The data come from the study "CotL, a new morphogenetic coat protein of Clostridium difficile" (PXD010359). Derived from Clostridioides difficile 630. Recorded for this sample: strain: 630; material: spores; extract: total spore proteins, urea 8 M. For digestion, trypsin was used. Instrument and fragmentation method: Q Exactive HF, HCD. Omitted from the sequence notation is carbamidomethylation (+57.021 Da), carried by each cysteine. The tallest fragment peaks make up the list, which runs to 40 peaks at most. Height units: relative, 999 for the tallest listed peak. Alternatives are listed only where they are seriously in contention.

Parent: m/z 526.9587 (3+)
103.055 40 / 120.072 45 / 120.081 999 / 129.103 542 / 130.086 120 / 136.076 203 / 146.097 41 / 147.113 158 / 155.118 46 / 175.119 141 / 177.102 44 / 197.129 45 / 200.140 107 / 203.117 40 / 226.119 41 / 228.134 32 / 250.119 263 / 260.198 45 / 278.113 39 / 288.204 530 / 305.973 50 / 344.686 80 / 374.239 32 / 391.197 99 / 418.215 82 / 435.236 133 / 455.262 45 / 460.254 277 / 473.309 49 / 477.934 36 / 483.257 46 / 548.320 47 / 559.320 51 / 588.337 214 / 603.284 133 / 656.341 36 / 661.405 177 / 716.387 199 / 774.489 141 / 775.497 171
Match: [+26.0157]-FGDKELFKDVNLK, likely
Observed mass: 1577.854 Da
Matched peaks: 120.081 imm. F; 129.103 y(1)-H2O; 588.337 y(5); 147.113 y(1); 603.284 b(5); 130.086 y(1)-NH3; 391.197 FKD internal; 473.309 y(4); 260.198 y(2); 146.097 a(1); 203.117 a(2); 374.239 y(3)